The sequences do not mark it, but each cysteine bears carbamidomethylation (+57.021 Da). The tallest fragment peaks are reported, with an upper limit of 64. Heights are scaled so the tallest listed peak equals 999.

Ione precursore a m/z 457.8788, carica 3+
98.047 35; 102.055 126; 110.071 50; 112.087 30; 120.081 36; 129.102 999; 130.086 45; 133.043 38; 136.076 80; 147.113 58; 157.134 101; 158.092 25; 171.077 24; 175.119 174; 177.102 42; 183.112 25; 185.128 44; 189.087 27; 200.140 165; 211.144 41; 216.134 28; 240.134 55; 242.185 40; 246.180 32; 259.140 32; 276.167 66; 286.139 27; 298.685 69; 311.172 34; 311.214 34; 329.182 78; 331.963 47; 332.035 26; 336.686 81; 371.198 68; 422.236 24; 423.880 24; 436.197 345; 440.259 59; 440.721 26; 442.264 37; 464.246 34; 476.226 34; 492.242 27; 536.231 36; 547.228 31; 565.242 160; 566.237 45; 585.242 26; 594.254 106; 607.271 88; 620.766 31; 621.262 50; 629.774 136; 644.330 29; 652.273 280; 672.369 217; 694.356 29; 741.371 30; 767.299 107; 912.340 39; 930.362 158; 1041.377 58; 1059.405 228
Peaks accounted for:
m/z 175.119: y1 +R
m/z 276.167: y2 +T
m/z 436.197: y3 +C
m/z 565.242: y4 +E
m/z 652.273: y5 +S
m/z 767.299: y6 +D
m/z 930.362: y7 +Y
m/z 1059.405: y8 +E
m/z 594.254: y9++ +K
m/z 629.774: y10++ +A
m/z 185.128: b2 +IA
m/z 442.264: b4 +KE
m/z 158.092: y1-NH3
m/z 259.140: y2-NH3
m/z 547.228: y4-H2O
m/z 620.766: y10-H2O++
m/z 621.262: y10-NH3++
m/z 157.134: a2
m/z 200.140: internal AK
m/z 311.172: internal AKE-H2O
m/z 329.182: internal AKE
m/z 492.242: internal AKEY
m/z 536.231: internal KEYD
m/z 102.055: imm. E
m/z 112.087: imm. R-NH3
m/z 133.043: imm. C(cam)
m/z 136.076: imm. Y
m/z 566.237: y4 iso1
Putative peptide: IAKEYDSECTR (confident)
PTMs: only the fixed ones | Chemical formula: C56H90N16O22S | Calculated mass: 1370.6136 Da | Error: +0.7 ppm | Share of listed intensity explained: 52%

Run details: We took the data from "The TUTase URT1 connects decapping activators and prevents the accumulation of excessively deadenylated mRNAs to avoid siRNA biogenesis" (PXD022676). The sample analysed here came from Nicotiana tabacum. Instrument used: Q Exactive.